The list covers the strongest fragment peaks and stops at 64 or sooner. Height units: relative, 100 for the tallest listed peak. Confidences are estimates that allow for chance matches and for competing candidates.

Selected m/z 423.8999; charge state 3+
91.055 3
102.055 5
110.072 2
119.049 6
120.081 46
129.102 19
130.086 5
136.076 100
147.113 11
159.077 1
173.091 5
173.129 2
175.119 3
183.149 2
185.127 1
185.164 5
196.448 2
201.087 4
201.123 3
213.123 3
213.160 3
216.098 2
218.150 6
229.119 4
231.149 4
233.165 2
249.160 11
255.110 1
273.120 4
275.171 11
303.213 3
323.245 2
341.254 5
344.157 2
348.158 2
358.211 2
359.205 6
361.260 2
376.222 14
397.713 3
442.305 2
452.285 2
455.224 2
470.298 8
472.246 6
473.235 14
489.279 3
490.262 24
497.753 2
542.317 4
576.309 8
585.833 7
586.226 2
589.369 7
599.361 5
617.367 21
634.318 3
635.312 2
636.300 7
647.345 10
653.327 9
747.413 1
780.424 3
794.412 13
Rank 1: KIVEFYNTGAK
Confidence in the match: 99%
Not ruled out: none found
Mods: none
Theoretical neutral mass: 1268.6765 Da
Error: +1.1 ppm
Matched intensity: 75%
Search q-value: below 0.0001
Species: Sordaria macrospora
Order not shown by the fragments: K1-V3
Ion assignments: 102.055 imm. E, 120.081 imm. F, 129.102 y1-H2O, 130.086 y1-NH3, 136.076 imm. Y, 147.113 y1, 159.077 int TG, 185.164 int IV-CO, 201.123 y2-NH3, 213.160 int IV, 216.098 int NT, 218.150 y2, 229.119 int VE, 255.110 int NTG-H2O, 273.120 int NTG, 275.171 y3, 323.245 b3-H2O, 341.254 b3, 344.157 int NTGA, 358.211 y4-H2O, 376.222 y4, 442.305 a4, 452.285 b4-H2O, 470.298 b4, 472.246 y5-H2O, 473.235 y5-NH3, 490.262 y5, 589.369 a5, 599.361 b5-H2O, 617.367 b5, 635.312 y6-H2O, 636.300 y6-NH3, 653.327 y6, 780.424 b6
Apparently also in the isolation window: YLAEFASGEKR/3 at m/z 424.22, with 175.119 y1, 303.213 y2, 489.279 y4, 576.309 y5, 647.345 y6, 794.412 y7

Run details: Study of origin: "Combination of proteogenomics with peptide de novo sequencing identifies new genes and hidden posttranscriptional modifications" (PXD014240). Sample: Sordaria macrospora. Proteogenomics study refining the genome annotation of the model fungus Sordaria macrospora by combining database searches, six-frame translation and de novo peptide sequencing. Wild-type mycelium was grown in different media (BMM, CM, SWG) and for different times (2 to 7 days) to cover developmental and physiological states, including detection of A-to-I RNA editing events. Sample conditions: strain: R19027 (wild type); genotype: wild type; genome: PRJNA391581; material: mycelium; time: 7 days; medium: BMM liquid medium; method: trypsin digestion, pH 8. The digesting enzyme was trypsin.